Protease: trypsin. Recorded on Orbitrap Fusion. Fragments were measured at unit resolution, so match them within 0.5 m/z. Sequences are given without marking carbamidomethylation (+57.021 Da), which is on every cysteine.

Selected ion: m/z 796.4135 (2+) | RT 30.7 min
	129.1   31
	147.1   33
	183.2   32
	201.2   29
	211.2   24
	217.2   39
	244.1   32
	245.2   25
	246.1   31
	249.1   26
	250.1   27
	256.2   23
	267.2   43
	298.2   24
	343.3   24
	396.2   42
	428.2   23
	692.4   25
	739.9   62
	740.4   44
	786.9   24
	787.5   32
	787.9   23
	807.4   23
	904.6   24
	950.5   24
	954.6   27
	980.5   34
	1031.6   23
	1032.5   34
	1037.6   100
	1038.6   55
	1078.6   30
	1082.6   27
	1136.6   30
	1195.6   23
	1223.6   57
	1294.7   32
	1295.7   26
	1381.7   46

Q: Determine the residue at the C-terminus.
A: It is lysine (K).

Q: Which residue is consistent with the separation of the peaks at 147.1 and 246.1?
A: The observed gap, 99.0, agrees with the residue mass of valine (V), 99.1.

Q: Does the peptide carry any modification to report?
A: No, none to report.

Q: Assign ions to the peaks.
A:
| m/z | ion |
|---|---|
| 129.1 | y1-18 |
| 147.1 | y1 |
| 183.2 | a2 |
| 211.2 | b2 |
| 246.1 | y2 |
| 298.2 | b3 |
| 428.2 | a5 |
| 739.9 | y14^2+ |
| 787.5 | prec-18^2+ |
| 980.5 | y8 |
| 1037.6 | y9 |
| 1038.6 | y9 isotope |
| 1136.6 | y10 |
| 1223.6 | y11 |
| 1294.7 | y12 |
| 1295.7 | y12 isotope |
| 1381.7 | y13 |

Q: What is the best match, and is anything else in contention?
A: LPSASVGDFCNVVVK - 0.99